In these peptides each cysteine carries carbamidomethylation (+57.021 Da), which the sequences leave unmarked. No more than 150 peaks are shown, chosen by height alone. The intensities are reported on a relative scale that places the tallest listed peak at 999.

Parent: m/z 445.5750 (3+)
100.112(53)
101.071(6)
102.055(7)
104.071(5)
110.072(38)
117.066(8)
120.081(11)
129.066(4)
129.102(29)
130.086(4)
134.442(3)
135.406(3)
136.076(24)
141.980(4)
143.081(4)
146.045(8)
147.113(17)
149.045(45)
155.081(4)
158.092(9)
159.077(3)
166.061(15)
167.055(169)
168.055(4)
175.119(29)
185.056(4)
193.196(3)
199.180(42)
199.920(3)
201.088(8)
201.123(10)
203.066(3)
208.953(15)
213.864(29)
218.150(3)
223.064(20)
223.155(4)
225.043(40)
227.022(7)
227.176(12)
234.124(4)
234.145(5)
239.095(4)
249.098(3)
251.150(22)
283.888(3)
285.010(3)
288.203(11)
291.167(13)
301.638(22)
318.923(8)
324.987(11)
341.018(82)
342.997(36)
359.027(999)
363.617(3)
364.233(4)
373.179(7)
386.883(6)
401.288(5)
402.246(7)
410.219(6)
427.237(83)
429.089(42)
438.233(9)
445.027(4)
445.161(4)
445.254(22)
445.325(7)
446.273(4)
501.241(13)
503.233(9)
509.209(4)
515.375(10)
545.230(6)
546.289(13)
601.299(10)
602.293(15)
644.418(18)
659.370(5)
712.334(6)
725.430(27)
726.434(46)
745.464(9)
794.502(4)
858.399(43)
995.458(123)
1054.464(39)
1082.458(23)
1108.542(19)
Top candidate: IIIHEQYFGSK
Probability correct: 99%
Theoretical neutral mass: 1333.7030 Da
Mass error: +0.1 ppm
Explained intensity: 16%
Cleavages seen: 8 of 10
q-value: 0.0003
Residues the ladder does not order: E5-Q6
Assigned peaks: 101.07 (immonium Q), 102.06 (immonium E), 110.07 (immonium H), 120.08 (immonium F), 129.10 (y(1)-18), 130.09 (y(1)-17), 136.08 (immonium Y), 147.11 (y(1)), 199.18 (a(2)), 227.18 (b(2)), 234.15 (y(2)), 291.17 (y(3)), 438.23 (y(4)), 601.30 (y(5)), 712.33 (y(6)-17), 858.40 (y(7)), 995.46 (y(8)), 1108.54 (y(9))

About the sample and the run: The specimen is from Xenopus laevis. Sample conditions: material: calvaria bone (frontoparietal); time: stage NF60 (metamorphic tadpole). Proteolysis was carried out with trypsin. Mass spectrometer: Q Exactive HF-X. Processing: isotope clusters collapsed and converted to charge 1; other peaks left as measured.